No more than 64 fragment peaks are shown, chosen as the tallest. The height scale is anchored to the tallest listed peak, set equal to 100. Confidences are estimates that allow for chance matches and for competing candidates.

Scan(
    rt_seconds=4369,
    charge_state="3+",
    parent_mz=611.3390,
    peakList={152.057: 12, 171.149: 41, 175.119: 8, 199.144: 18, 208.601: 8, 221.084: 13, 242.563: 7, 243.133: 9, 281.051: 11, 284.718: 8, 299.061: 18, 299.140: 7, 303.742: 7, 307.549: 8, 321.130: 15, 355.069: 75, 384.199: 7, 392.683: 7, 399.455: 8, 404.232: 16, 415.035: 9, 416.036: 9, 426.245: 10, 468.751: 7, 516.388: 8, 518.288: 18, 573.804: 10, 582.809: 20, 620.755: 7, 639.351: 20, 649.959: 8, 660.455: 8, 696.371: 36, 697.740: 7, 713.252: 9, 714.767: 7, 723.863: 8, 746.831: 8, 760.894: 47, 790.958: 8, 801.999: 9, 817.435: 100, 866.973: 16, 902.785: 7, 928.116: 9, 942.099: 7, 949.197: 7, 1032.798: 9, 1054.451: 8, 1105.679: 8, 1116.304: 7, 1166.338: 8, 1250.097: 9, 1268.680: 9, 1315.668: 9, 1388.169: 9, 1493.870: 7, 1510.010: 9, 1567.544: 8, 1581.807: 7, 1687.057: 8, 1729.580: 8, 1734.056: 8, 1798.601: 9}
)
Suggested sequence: VVLENLEVEPQRPPGR
Assignment confidence: 0.99
Modified residues: none
Elemental formula: C80H134N24O25
Mass error: -0.0 ppm
Intensity explained: 44%
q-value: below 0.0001
Observed mass: 1830.995 Da
Residues whose order the peaks leave open: P10-R12, P13-G15
Peak annotations: 175.12 y1, 426.25 y4, 404.23 y7^2, 468.75 y8^2, 518.29 y9^2, 582.81 y10^2, 639.35 y11^2, 696.37 y12^2, 760.89 y13^2, 817.44 y14^2, 866.97 y15^2, 199.14 b2, 573.80 y10-H2O^2, 171.15 a2, 243.13 LE internal

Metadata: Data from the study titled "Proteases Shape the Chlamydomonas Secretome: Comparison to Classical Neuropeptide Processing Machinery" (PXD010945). Species of origin: Chlamydomonas reinhardtii. Recorded for this sample: material: soluble secretome of mating gametes; extract: SDS-PAGE gel slice, tryptic digest. Cleaved with trypsin. Which instrument? Orbitrap Fusion.